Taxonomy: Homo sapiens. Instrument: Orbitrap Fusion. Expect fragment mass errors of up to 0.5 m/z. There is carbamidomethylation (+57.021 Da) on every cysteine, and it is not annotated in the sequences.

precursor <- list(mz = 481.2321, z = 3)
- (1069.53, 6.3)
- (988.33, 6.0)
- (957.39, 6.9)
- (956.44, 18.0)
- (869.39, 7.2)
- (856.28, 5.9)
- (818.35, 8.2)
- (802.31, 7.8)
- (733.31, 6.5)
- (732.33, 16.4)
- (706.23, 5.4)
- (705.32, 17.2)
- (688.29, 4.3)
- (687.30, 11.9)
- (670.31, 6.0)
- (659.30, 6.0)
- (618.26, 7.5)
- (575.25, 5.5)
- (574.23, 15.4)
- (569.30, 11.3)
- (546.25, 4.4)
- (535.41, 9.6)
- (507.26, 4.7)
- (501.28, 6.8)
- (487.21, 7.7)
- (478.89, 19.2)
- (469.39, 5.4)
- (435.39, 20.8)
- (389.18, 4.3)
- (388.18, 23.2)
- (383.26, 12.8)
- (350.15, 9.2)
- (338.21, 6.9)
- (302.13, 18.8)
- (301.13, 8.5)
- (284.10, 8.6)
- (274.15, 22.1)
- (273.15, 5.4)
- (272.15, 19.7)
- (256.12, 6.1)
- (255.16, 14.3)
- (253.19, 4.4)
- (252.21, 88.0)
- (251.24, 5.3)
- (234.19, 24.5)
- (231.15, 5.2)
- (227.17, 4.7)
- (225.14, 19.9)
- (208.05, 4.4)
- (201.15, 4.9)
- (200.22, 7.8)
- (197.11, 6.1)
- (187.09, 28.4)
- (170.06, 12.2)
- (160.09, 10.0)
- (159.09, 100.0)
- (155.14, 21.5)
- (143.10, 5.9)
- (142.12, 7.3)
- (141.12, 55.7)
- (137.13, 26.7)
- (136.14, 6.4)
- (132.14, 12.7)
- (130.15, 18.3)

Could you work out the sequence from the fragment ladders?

The neutral mass of the precursor (m/z 481.2321, 3+) is 1440.674 Da.

The y-ion series, read from the C-terminus, with a start of 19.018 (water plus a proton):
y? 155.14: +136.12 = an unread stretch
y? 252.21: +97.07 = P
y? 383.26: +131.05 = M
y? 569.30: +186.04 = W
y? 732.33: +163.03 = Y
y? 869.39: +137.06 = H
y? 956.44: +87.05 = S
y? 1069.53: +113.09 = L/I
From the last y ion to the whole peptide (MH+): 372.15 = possibly W + W

Together the steps give [372.15]LSHYWMP[136.12], with each open stretch written as its mass. Mass does not tell L from I, so L stands for either.

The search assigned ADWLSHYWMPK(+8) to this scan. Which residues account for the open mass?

- ADW: calculated 372.143, observed 372.15
- K(+8): calculated 136.109, observed 136.12
Total: 1440.674 Da calculated, 1440.674 Da from the precursor.

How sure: very high
Labelled peaks: 136.14 imm. Y; 137.13 y1-H2O; 155.14 y1; 159.09 imm. W; 187.09 b2; 234.19 y2-H2O; 252.21 y2; 383.26 y3; 435.39 y6++; 478.89 y7++; 535.41 y8++; 569.30 y4; 732.33 y5; 733.31 y5 isotope; 869.39 y6; 956.44 y7; 957.39 y7 isotope; 1069.53 y8